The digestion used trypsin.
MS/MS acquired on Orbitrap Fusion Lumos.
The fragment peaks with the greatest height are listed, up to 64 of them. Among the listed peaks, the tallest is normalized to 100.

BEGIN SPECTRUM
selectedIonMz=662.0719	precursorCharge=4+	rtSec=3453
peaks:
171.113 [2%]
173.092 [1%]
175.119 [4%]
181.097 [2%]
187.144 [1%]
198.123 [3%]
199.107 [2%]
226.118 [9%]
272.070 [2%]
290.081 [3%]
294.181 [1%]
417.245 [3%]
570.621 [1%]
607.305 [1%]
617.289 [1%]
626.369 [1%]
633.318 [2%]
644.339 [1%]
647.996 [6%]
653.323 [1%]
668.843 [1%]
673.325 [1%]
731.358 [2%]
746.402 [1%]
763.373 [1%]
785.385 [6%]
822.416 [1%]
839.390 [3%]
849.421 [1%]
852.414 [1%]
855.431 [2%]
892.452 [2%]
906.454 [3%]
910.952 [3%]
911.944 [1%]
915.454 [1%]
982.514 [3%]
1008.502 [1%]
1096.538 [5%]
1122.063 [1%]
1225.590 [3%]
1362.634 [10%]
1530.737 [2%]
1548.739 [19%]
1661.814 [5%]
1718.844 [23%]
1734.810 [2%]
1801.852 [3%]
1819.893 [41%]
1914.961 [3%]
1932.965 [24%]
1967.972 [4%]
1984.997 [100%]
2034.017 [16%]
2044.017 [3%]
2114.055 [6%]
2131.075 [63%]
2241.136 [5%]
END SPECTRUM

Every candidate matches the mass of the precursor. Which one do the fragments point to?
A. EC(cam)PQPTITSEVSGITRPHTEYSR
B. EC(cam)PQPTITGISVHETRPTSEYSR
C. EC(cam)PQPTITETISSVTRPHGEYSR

B; EC(cam)PQPTITGISVHETRPTSEYSR. Matching the b and y ions to the spectrum gives 8 for A, 15 for B and 8 for C.

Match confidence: almost certain, 99%
Assignments: 2131.08 y19, 1819.89 y16, 1932.97 y17, 1718.84 y15, 1548.74 y13, 2034.02 y18, 1362.63 y11, 226.12 int(PQ), 2114.06 y19-NH3, 2241.14 y20-H2O, 1096.54 y9, 1661.81 y14, 175.12 y1, 1225.59 y10, 290.08 b2, 198.12 int(PQ-CO), 1914.96 y17-H2O, 839.39 y7, 181.10 int(PT-H2O), 171.11 int(GI), 199.11 int(PT), 1530.74 y13-H2O, 272.07 b2-H2O, 731.36 y12++, 822.42 y14-H2O++, 607.31 y16+++, 1008.50 y18-H2O++